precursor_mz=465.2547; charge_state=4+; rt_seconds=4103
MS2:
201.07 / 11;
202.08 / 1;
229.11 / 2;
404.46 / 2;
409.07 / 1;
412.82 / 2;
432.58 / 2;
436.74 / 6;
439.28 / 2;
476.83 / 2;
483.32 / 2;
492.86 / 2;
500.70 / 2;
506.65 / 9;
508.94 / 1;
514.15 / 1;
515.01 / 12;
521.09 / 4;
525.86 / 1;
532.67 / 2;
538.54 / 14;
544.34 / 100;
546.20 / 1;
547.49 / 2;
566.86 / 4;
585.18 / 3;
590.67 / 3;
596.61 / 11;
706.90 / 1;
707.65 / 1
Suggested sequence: DILNRFFKTGRYEKA (prob. 99%)
Modified residues: none | Calculated mass: 1856.9897 Da | Protein: Threonine synthase (thrc, Q42598) | Location: 299-313 | Protein's organism: Schizosaccharomyces pombe | Observed mass: 1856.990 Da | Order taken from the database: D1-I2, N4-G10, R11-A15
Peak labels: 506.65 (y12^3+), 544.34 (y13^3+), 596.61 (b10^2+), 201.07 (a2 or y2-NH3)

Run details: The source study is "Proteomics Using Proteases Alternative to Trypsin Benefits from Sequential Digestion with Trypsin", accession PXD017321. The sample was sourced from Schizosaccharomyces pombe OY26. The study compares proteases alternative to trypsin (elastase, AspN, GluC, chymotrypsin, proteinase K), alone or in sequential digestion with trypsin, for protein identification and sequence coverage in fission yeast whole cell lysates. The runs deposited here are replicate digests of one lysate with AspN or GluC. Sample conditions: strain: oy26; material: whole cell lysate; extract: in-gel digest with AspN. Proteolysis was carried out with Asp-N. Instrument: LTQ Orbitrap Elite, CID. Low-resolution MS/MS; allow 0.5 m/z on fragment masses.